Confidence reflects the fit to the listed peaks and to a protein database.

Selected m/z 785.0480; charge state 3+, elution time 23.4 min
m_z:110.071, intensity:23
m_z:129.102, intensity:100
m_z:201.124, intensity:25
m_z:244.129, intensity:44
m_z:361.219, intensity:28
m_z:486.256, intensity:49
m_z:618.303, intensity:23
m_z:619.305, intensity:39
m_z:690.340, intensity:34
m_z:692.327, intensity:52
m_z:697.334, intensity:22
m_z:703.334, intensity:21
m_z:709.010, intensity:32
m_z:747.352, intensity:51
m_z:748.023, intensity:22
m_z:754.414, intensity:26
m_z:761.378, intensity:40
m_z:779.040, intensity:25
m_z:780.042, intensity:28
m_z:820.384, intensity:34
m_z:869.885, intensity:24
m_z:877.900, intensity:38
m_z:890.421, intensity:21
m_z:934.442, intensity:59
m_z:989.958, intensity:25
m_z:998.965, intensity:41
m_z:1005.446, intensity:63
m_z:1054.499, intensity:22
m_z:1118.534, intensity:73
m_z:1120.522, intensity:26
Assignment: IDKELDAANHQIDEAAEEVSR, probability 50% / IDKELDAANHQLDEAAEEVSR, probability 50%
Fragment ions, taking the likeliest candidate:
110.071  Imm-H
201.124  a2
244.129  int DK
361.219  y3
486.256  b4
618.303  b11 2+
619.305  y5
690.340  y6
692.327  y12 2+
697.334  b6-NH3
709.010  y19 3+
747.352  y20 3+
761.378  y7
779.040  parent-H2O 3+
820.384  y15 2+
877.900  y16 2+
890.421  y8
934.442  y17 2+
989.958  y18-H2O 2+
998.965  y18 2+
1005.446  y9
1054.499  y19-NH3 2+
1118.534  y10
1120.522  y20 2+

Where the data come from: The digesting enzyme was trypsin. Instrument = Orbitrap Astral.